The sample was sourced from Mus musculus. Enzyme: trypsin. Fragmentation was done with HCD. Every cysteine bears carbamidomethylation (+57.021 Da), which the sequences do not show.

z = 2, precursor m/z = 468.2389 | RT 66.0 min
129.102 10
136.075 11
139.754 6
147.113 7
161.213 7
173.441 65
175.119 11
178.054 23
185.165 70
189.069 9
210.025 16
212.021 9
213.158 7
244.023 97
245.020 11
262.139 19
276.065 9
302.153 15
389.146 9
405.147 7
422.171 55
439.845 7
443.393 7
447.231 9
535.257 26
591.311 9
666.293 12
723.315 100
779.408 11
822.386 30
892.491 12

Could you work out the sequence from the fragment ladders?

A neutral mass of 934.463 Da follows from the precursor at m/z 468.2389 with charge 2+.

y fragments, read from the C-terminus, starting with one water and one proton (19.018):
y1 147.113: +128.095 = K
y2 262.139: +115.026 = D
y3 422.171: +160.032 = C(+57.02)
y4 535.257: +113.086 = L/I
y5 666.293: +131.036 = M
y6 723.315: +57.022 = G
y7 822.386: +99.071 = V
The gap from the last y ion to the whole peptide (MH+) is 113.08, which corresponds to L/I

So the match is IVGMLCDK, and its mass works out to 934.462 Da. The steps do not tell L from I, so the letters chosen there are not shown by the ladders.

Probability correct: 0.99
Peak identities: 129.102 [y1-H2O], 147.113 [y1], 185.165 [a2], 189.069 [int. GM], 213.158 [b2], 262.139 [y2], 276.065 [int. CD], 302.153 [int. GML], 389.146 [int. LCD], 405.147 [y3-NH3], 422.171 [y3], 535.257 [y4], 666.293 [y5], 723.315 [y6], 822.386 [y7]